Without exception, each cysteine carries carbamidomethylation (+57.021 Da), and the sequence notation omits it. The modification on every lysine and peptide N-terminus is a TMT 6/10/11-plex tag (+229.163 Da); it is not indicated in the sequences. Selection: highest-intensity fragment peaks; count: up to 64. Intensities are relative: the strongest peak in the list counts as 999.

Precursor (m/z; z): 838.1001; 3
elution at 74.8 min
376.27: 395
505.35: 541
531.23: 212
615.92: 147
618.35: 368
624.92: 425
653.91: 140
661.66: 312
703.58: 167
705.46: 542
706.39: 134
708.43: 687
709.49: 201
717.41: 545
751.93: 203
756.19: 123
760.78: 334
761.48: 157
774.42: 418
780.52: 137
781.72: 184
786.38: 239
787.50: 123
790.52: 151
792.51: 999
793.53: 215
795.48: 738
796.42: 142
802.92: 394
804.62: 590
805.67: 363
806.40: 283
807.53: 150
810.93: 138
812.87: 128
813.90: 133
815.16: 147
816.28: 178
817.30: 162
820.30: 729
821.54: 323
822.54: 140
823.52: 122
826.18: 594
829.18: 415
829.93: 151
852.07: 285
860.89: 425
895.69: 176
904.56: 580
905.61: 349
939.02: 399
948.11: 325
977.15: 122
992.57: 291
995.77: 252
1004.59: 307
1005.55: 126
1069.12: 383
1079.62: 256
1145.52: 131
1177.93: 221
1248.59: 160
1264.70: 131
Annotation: {"376.27": "y1", "505.35": "y2", "618.35": "y3", "705.46": "y4", "792.51": "y5", "905.61": "y6", "992.57": "y7", "1079.62": "y8", "1264.70": "y10", "1248.59": "b10", "624.92": "b10++", "717.41": "b12++", "760.78": "b13++", "804.62": "b14++", "860.89": "b15++", "904.56": "b16++", "948.11": "b17++", "1004.59": "b18++", "1069.12": "b19++", "615.92": "b10-H2O++", "751.93": "b13-H2O++", "852.07": "b15-H2O++", "895.69": "b16-H2O++", "706.39": "y4 M+1", "793.53": "y5 M+1"}
Suggested sequence: RANSEASSSEGQSSLSSLEK (near certain, 99%)
Molecular formula: C96[13C]8H176N28[15N]2O41
Matched intensity: 48%
Source protein: Transcription factor Gibbin (AHDC1, Q5TGY3)
Location: 1184-1203
Taxon: Homo sapiens
Measured neutral mass: 2511.278 Da
Order not shown by the fragments: R1-E10, G11-Q12

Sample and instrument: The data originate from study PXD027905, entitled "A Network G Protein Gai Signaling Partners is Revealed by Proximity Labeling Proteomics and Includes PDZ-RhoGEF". The specimen is from Homo sapiens. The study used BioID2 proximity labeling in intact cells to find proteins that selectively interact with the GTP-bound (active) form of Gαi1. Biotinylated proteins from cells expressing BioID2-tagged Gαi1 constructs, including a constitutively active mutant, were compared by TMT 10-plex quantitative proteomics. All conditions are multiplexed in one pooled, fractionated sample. For digestion, trypsin was used. Fragment spectra were generated by CID and measured on Orbitrap Fusion. The fragment scans are low resolution (about ±0.5 m/z).